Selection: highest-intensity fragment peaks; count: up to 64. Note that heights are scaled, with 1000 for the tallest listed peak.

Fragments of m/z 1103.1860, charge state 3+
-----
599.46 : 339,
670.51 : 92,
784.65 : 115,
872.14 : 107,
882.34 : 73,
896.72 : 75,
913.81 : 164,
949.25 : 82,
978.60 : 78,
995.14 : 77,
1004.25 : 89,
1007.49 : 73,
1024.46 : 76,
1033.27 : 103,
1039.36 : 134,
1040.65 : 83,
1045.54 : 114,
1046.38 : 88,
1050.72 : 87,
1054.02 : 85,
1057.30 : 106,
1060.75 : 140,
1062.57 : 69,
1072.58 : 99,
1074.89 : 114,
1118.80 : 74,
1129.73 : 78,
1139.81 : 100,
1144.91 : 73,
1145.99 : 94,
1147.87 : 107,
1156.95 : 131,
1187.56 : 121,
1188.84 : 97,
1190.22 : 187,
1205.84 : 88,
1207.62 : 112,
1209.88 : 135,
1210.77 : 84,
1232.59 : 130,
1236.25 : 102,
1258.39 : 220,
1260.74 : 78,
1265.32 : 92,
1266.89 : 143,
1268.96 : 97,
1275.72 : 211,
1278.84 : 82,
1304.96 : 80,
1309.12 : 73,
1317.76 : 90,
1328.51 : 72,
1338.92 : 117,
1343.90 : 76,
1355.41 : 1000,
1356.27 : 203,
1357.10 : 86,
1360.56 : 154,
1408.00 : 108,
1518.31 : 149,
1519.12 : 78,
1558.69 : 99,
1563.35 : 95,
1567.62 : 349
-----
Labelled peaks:
m/z 599.46: y5+
m/z 670.51: y6+ +A
m/z 784.65: y7+ +N
m/z 913.81: y8+ +E
m/z 1129.73: y10+ +DT
m/z 1343.90: y12+ +TL
m/z 1060.75: y20++
m/z 1188.84: b11+
m/z 1147.87: b22++
m/z 1355.41: b26++
m/z 1567.62: b30++
m/z 896.72: y8-NH3+
Best candidate: TGDITDELDDLADSGFDALTLDTENAPEVVR [90%]
Chemical formula: C139H219N35O58
Calculated monoisotopic mass: 3306.5263 Da
Error: +3.0 ppm
Explained intensity: 32%
Backbone bonds with an ion: 9 of 30

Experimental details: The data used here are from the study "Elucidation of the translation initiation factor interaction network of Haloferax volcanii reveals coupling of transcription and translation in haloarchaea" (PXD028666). Sample: Haloferax volcanii. Sample details: material: cytoplasmic extract, nickel affinity eluate; extract: His6-tag co-affinity isolation, tryptic digest. Digestion enzyme: trypsin. Instrument used: LTQ Orbitrap Velos. Fragmentation used: CID. Low-resolution MS/MS; allow 0.5 m/z on fragment masses.